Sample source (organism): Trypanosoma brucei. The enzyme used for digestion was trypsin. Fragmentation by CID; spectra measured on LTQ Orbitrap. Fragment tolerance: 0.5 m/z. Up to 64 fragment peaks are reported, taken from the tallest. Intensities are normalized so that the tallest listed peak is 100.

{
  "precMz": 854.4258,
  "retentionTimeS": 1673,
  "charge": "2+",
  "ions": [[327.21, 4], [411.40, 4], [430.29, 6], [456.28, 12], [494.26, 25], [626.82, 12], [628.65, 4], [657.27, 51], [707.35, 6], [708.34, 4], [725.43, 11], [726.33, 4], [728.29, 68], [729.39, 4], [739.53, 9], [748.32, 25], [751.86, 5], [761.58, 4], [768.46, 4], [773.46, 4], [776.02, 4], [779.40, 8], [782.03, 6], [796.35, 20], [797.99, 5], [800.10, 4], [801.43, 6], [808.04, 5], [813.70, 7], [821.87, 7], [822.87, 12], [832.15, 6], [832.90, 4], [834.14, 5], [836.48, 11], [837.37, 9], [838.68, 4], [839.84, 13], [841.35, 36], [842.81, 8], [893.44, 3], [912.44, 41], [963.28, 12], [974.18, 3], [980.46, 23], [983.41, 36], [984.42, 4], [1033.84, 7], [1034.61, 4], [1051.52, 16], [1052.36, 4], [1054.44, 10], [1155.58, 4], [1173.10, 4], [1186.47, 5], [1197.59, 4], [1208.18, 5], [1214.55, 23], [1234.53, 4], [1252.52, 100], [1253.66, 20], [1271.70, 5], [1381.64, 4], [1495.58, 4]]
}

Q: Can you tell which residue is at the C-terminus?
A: It is arginine (R).

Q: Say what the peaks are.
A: b3 at 327.21, b4 at 456.28, y4 at 494.26, y12^2+ at 626.82, y5 at 657.27, b7-H2O at 707.35, b7 at 725.43, b7 isotope at 726.33, y6 at 728.29, y6 isotope at 729.39, y14-H2O^2+ at 739.53, y14^2+ at 748.32, a8 at 768.46, b8-NH3 at 779.40, b8 at 796.35, y15^2+ at 797.99, y7 at 841.35, y8 at 912.44, b10 at 980.46, y9 at 983.41, y9 isotope at 984.42, b11 at 1051.52, b11 isotope at 1052.36, y10 at 1054.44, y11 at 1155.58, b12-NH3 at 1197.59, b12 at 1214.55, y12-H2O at 1234.53, y12 at 1252.52, b13 at 1271.70, y13 at 1381.64, y14 at 1495.58

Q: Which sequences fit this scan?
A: {"IVNEPTAAAIAYGM[+15.9949]DR": "99%"}

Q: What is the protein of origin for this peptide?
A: Heat shock 70 kDa protein, putative (Tb07.29K4.620, Q57VR7), residues 171 to 186.

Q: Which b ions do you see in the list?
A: b3, b4, b7, b8, b10, b11, b12 and b13.